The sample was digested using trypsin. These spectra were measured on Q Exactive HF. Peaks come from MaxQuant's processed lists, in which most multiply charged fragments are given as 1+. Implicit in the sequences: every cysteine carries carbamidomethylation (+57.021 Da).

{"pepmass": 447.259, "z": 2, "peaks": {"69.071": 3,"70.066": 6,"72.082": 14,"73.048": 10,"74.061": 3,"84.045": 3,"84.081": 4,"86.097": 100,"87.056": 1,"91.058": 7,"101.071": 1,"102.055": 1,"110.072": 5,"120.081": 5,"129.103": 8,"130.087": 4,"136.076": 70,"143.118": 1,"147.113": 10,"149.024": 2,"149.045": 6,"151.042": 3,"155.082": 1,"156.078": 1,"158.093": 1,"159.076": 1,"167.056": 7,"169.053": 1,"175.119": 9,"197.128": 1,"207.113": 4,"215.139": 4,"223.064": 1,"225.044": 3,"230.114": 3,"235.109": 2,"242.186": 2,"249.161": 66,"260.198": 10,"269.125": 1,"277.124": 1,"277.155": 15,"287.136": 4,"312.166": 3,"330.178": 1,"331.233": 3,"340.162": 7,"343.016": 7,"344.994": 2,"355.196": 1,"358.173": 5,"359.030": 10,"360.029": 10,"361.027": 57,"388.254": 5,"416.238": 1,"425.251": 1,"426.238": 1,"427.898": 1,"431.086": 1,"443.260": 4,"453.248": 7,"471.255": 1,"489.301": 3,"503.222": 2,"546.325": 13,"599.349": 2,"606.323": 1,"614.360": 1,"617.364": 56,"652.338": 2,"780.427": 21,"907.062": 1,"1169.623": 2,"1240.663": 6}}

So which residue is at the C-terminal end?
Lysine (K)

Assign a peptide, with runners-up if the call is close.
1) IYAGTGALK (0.99)

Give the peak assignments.
immonium L/I 86.097
immonium Y 136.076
a2 249.161
y7 617.364
y8 780.427
b2 277.155
y6 546.325
y2 260.198
y1 147.113
y1-H2O 129.103
y4 388.254
immonium K-NH3 84.081
int(AGTG) 287.136
int(YA-CO) 207.113
y1-NH3 130.087
y3 331.233
y5 489.301
immonium T 74.061
int(AGT) 230.114
y2-H2O 242.186
y7-H2O 599.349
int(YA) 235.109
b3-H2O 330.178
int(GT) 159.076

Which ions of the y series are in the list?
y1, y2, y3, y4, y5, y6, y7 and y8.

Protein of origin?
phosphoinositide 5-phosphatase (SMACR_04575, A0A8S9A3I8), residues 559 to 567.

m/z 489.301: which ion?
The signal at m/z 489.301 corresponds to y5, namely the last 5 residues (TGALK), charge 1+.